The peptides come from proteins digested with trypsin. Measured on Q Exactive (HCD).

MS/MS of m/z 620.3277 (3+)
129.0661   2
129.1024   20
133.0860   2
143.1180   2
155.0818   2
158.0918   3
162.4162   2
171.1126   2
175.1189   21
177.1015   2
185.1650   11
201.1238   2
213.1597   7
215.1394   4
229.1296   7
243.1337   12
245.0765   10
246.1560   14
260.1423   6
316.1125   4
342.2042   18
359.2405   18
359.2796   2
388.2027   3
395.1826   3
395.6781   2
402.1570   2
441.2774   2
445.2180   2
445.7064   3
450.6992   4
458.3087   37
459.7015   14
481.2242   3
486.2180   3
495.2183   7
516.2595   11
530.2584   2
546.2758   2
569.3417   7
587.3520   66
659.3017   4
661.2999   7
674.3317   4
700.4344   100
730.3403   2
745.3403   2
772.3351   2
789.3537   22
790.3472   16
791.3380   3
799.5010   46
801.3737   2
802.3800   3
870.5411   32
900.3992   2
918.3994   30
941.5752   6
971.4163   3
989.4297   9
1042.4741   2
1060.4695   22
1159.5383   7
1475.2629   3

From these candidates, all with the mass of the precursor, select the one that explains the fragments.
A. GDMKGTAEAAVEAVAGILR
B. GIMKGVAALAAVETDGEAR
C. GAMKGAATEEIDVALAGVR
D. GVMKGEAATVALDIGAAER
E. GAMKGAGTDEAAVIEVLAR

Chosen: E (GAMKGAGTDEAAVIEVLAR).

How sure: 0.99
Explained peaks:
- 129.0661: b2
- 143.1180: internal-AV-28
- 158.0918: y1-17
- 171.1126: internal-AV
- 175.1189: y1
- 185.1650: internal-VI-28
- 213.1597: internal-VI
- 215.1394: internal-IE-28
- 229.1296: y2-17
- 243.1337: internal-IE
- 245.0765: internal-DE
- 246.1560: y2
- 260.1423: internal-MK
- 316.1125: internal-DEA
- 342.2042: y6-17^2
- 359.2405: y3
- 388.2027: b4
- 395.1826: b9^2
- 441.2774: y4-17
- 445.2180: b5
- 450.6992: b10-18^2
- 458.3087: y4
- 459.7015: b10^2
- 486.2180: b11-18^2
- 495.2183: b11^2
- 516.2595: b6
- 569.3417: y5-18
- 587.3520: y5
- 674.3317: b8
- 700.4344: y6
- 772.3351: b9-17
- 789.3537: b9
- 799.5010: y7
- 870.5411: y8
- 900.3992: b10-18
- 918.3994: b10
- 941.5752: y9
- 971.4163: b11-18
- 989.4297: b11
- 1042.4741: b12-18
- 1060.4695: b12
- 1159.5383: b13